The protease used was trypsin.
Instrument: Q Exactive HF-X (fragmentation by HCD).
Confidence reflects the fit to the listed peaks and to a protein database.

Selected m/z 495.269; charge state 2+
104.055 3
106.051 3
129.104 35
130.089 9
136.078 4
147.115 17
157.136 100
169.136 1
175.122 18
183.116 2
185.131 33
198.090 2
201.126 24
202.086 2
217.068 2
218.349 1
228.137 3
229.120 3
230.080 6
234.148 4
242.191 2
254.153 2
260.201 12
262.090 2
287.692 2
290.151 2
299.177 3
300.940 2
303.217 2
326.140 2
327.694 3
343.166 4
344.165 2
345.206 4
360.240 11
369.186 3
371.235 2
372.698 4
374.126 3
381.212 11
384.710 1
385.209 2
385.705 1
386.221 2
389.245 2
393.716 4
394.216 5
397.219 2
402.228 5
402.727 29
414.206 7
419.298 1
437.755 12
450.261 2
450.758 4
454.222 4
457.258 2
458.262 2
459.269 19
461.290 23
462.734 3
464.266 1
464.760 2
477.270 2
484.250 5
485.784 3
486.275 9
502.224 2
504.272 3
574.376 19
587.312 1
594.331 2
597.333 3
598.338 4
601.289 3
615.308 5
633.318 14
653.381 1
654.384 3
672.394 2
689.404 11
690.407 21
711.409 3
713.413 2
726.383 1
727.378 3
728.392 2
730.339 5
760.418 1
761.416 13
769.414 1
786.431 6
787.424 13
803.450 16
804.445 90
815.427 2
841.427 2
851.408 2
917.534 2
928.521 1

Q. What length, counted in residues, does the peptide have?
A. A total of 8 residues.

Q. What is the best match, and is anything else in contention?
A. DLKEDEIK
Reliability: almost certain

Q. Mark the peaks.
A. y1-H2O 129.104, y1-NH3 130.089, y1 147.115, a2 201.126, b2 229.120, y2-H2O 242.191, y2 260.201, y3-H2O 371.235, y6-NH3++ 372.698, y6++ 381.212, y3 389.245, y7++ 437.755, y4 504.272, b5 601.289, y5-H2O 615.308, y5 633.318, b6 730.339, y6 761.416
Further peaks fit a co-eluting peptide: ALNDLTGKR/2 at m/z 494.29, with y1 175.122, b2 185.131, b3 299.177, y2 303.217, y3 360.240, b4 414.206, y4 461.290, y5 574.376, y6 689.404, y7 803.450